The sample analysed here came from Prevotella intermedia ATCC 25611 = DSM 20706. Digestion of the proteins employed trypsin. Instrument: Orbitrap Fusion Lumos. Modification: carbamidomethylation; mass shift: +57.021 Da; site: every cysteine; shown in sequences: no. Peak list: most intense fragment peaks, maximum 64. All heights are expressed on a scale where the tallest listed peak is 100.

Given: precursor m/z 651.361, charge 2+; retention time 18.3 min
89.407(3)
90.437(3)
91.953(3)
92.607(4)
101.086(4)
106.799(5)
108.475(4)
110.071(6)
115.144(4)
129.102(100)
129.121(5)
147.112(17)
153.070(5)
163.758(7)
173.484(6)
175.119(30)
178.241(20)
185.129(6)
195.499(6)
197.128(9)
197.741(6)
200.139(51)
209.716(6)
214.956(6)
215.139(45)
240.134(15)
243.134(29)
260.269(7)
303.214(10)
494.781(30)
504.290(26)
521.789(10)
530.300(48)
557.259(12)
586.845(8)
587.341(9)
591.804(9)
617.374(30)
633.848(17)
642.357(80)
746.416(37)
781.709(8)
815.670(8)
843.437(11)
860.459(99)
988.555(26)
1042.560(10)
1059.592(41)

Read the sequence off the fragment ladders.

The precursor at m/z 651.361, charge 2+, has a neutral mass of 1300.707 Da.

y series (read from the C-terminus; start 19.018, water plus a proton):
y1 175.119: +156.101 = R
y2 303.214: +128.095 = K
y4 504.290: +201.076 = a gap consistent with N + S
y5 617.374: +113.084 = L/I
y6 746.416: +129.042 = E
y7 860.459: +114.043 = N
y8 988.555: +128.096 = K
y9 1059.592: +71.037 = A
From the final y ion to the full peptide (MH+): 242.12 = a gap consistent with E + L/I, or K + N

Reading, N- to C-terminus: (242.12 Da)AKNEL(201.076 Da)KR (unresolved stretches are given as masses). Read L as L or I.

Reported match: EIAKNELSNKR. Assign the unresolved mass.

Gap 242.12 -> EI (242.127)
Gap 201.076 -> SN (201.075)
Whole peptide: calculated 1300.710 Da, measured 1300.707.

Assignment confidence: firm, 99%
What each peak is: y1 = 175.12, int(IA) = 185.13, int(AK) = 200.14, a2 = 215.14, b2 = 243.13, y2 = 303.21, y8²⁺ = 494.78, y4 = 504.29, y9-NH3²⁺ = 521.79, y9²⁺ = 530.30, y10²⁺ = 586.85, y5 = 617.37, precursor-H2O²⁺ = 642.36, y6 = 746.42, y7-NH3 = 843.44, y7 = 860.46, y8 = 988.56, y9-NH3 = 1042.56, y9 = 1059.59